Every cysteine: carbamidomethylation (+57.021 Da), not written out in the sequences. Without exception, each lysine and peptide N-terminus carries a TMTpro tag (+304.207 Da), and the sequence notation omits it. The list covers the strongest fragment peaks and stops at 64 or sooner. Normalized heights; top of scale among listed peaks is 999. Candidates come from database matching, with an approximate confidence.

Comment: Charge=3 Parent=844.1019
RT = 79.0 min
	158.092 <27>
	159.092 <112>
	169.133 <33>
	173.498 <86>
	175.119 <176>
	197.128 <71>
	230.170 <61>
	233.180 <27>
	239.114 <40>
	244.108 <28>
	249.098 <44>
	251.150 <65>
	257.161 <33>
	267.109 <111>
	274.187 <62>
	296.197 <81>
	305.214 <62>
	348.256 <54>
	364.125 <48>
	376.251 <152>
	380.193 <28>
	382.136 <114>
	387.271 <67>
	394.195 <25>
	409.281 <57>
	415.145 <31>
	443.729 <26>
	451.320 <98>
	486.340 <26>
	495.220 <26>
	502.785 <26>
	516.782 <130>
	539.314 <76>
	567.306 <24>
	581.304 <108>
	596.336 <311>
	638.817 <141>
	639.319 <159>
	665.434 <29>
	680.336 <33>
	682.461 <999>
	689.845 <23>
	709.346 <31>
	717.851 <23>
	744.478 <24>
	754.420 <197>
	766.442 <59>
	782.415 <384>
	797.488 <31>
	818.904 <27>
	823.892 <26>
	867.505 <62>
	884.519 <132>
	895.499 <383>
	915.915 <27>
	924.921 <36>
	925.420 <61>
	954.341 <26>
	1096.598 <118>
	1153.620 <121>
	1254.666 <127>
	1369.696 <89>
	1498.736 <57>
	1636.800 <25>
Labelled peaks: {"175.119": "y1", "274.187": "y2", "387.271": "y3", "486.340": "y4", "682.461": "y6", "797.488": "y7", "884.519": "y8", "1096.598": "y10", "1153.620": "y11", "1254.666": "y12", "1369.696": "y13", "1498.736": "y14", "376.251": "b1", "539.314": "b2", "596.336": "b3", "782.415": "b4", "895.499": "b5", "516.782": "b6++", "581.304": "b7++", "638.817": "b8++", "717.851": "b10++", "823.892": "b12++", "924.921": "b14++", "158.092": "y1-NH3", "257.161": "y2-NH3", "665.434": "y6-NH3", "680.336": "b9-H2O++", "915.915": "b14-H2O++", "348.256": "a1", "754.420": "a4", "867.505": "a5", "169.133": "internal PV-CO", "197.128": "internal PV", "239.114": "internal HE-CO", "244.108": "internal GW", "249.098": "internal HE-H2O", "251.150": "internal LH", "267.109": "internal HE", "296.197": "internal PVV", "364.125": "internal HED-H2O", "380.193": "internal LHE", "382.136": "internal HED", "409.281": "internal PVVI", "415.145": "internal PDSD", "495.220": "internal LHED", "159.092": "imm. W", "305.214": "whole tag", "639.319": "b8++ iso1", "925.420": "b14++ iso1"}
Ranking:
1. AYGWLHEDTGPDSDPVVIVR (99%)
Modifications: only the fixed ones; Elemental formula: C108[13C]7H173N27[15N]2O35; Monoisotopic mass: 2529.2824 Da; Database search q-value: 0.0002; Organism: Rattus norvegicus; Precursor neutral mass: 2529.284 Da

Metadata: Taxon: Rattus norvegicus. The sample: material: whole brain. Proteins were digested with trypsin. Instrument used: Orbitrap Fusion. Fragmentation used: HCD.